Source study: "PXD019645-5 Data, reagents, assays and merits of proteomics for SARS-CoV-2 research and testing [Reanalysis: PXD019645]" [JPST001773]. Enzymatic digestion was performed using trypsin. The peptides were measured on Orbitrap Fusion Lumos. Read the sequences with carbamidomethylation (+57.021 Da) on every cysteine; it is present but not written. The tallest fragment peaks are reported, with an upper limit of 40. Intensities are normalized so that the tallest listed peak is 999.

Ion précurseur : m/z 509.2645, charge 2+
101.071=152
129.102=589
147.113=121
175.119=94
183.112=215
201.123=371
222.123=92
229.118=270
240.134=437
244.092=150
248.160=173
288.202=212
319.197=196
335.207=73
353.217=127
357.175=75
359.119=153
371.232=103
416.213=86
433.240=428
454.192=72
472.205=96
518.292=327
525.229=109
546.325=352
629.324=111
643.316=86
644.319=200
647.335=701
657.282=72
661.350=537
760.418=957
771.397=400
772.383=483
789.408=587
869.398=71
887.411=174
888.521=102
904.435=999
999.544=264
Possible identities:
  LDQDINATK: 99%
Modifications: none
Formula: C42H72N12O17
Precursor mass error: +0.6 ppm
Intensity explained: 62%
Bond coverage: 8 of 8
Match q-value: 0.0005
Peak annotations:
904.435 → y8
129.102 → y1-H2O
789.408 → y7
661.350 → y6
772.383 → y7-NH3
433.240 → y4
771.397 → y7-H2O
201.123 → a2
546.325 → y5
229.118 → b2
644.319 → y6-NH3
319.197 → y3
887.411 → y8-NH3
248.160 → y2
359.119 → DQD internal
101.071 → Q immonium
244.092 → DQ internal
147.113 → y1
472.205 → b4
416.213 → y4-NH3
357.175 → b3
454.192 → b4-H2O